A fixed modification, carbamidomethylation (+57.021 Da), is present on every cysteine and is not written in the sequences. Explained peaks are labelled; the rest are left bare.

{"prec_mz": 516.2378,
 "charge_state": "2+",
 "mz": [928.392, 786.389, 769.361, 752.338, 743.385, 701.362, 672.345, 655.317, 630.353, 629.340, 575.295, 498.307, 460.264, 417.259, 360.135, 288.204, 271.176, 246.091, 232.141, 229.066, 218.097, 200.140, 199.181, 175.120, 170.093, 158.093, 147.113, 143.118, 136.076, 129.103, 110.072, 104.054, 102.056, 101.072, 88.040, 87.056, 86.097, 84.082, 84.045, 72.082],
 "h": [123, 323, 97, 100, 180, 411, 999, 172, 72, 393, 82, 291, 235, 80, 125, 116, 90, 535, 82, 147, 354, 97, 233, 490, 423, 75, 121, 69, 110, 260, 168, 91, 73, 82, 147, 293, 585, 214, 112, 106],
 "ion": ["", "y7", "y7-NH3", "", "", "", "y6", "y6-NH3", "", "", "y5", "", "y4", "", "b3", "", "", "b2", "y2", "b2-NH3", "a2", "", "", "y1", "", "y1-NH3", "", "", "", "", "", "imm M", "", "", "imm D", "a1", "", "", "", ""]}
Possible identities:
1. NMNPDGK(carb)GR - 0.90
Calculated monoisotopic mass: 1030.4614 Da
Bonds covered: 6 of 8
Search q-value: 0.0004

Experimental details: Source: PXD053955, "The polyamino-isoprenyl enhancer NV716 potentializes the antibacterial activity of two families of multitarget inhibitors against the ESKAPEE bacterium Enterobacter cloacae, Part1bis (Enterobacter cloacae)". Species: Enterobacter cloacae. Sample conditions: strain: ATCC 23355; material: cell lysate; extract: streptavidin enrichment of click-labelled proteins. Proteolysis: trypsin. The instrument used was Q Exactive Plus. Peaks come from MaxQuant's processed lists, in which most multiply charged fragments are given as 1+.